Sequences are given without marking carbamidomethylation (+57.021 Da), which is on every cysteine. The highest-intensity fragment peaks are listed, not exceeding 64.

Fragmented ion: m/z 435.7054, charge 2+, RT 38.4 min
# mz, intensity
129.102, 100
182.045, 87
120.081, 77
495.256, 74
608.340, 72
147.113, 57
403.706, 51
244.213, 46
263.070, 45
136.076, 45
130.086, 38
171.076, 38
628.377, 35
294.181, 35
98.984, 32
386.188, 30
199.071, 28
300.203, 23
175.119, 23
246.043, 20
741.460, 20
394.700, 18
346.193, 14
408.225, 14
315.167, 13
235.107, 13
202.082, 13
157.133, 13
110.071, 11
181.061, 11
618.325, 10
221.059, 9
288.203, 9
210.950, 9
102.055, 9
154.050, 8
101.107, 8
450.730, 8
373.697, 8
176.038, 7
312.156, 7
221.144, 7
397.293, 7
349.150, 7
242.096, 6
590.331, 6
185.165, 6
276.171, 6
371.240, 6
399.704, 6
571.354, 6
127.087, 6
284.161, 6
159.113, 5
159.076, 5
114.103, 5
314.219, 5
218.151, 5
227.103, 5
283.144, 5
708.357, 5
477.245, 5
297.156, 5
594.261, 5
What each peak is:
ion	m/z
y1 +K	147.113
y2 +F	294.181
y3 +N	408.225
y4 +S	495.256
y5 +L	608.340
b2 +DM(ox)	263.070
y1-H2O	129.102
y1-NH3	130.086
y2-H2O	276.171
y4-H2O	477.245
y5-H2O	590.331
b2-CH4SO	199.071
b3-CH4SO	312.156
precursor-CH4SO++	403.706
int. LSN-H2O	297.156
int. LSN	315.167
int. SNF	349.150
imm. K	101.107
imm. F	120.081
Sequences that fit:
* DM(ox)LSNFK, very high, 99%
Elemental formula: C37H59N9O13S | Intensity explained: 49% | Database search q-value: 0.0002 | Protein match: Phosphatidylinositol 3,4,5-trisphosphate 3-phosphatase and dual-specificity protein phosphatase PTEN (EHI_197010, C4LVB8) | Position in protein: 585-591 | Protein's organism: Entamoeba histolytica | Measured neutral mass: 869.396 Da | Order not fixed by the main ion series: D1-M2

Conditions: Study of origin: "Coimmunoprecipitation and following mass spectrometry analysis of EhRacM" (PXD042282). Species: Entamoeba histolytica HM-1:IMSS. The sample: strain: HM-1:IMSS; material: trophozoites; genotype: HA-EhRacM overexpression; treatment: DSP crosslinking; medium: BIS medium; extract: anti-HA co-immunoprecipitation eluate. Protein digestion was performed with trypsin. Data acquired on Orbitrap Fusion Lumos.